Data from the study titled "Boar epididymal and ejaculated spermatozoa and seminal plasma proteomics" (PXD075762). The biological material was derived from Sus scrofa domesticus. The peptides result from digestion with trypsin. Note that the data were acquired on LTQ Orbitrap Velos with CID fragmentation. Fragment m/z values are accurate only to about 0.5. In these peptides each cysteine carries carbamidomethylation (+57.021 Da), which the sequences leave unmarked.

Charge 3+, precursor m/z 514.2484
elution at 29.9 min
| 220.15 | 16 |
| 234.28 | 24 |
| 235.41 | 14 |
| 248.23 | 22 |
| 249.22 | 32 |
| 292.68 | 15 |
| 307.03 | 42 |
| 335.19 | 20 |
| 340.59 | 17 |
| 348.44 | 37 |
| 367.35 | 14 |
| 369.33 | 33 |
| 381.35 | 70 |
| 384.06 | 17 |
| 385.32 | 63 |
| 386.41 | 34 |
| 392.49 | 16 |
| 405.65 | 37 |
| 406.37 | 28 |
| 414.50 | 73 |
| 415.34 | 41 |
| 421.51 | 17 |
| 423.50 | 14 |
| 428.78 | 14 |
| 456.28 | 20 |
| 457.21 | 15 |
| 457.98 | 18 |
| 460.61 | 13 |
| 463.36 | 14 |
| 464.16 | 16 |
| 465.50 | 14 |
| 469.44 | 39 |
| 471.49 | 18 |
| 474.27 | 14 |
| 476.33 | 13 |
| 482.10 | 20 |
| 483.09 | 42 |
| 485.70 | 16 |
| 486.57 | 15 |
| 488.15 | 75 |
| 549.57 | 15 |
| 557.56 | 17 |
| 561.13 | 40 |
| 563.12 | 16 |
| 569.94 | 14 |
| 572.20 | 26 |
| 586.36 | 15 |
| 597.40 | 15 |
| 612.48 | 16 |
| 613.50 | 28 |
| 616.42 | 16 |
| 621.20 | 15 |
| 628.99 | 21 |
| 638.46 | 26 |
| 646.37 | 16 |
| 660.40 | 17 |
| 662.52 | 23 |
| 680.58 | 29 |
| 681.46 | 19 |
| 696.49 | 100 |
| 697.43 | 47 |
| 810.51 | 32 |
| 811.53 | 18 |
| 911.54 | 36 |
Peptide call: QHHLNTNWEFSK
Estimated probability: 98%
Error: +1.0 ppm
Intensity explained: 37%
Cleavages seen: 7 of 11
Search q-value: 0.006
Neutral mass: 1539.723 Da
Order taken from the database: Q1-H2, L4-N5, W8-E9, S11-K12
Fragment assignments: 696.49 y5 | 414.50 b7-H2O++ | 381.35 y3 | 385.32 b3-H2O | 697.43 y5 isotope | 405.65 y6++ | 911.54 y7 | 810.51 y6 | 249.22 b2-NH3 | 638.46 y10++ | 234.28 y2 | 248.23 b2-H2O | 456.28 y7++ | 811.53 y6 isotope | 569.94 y9++ | 423.50 b7++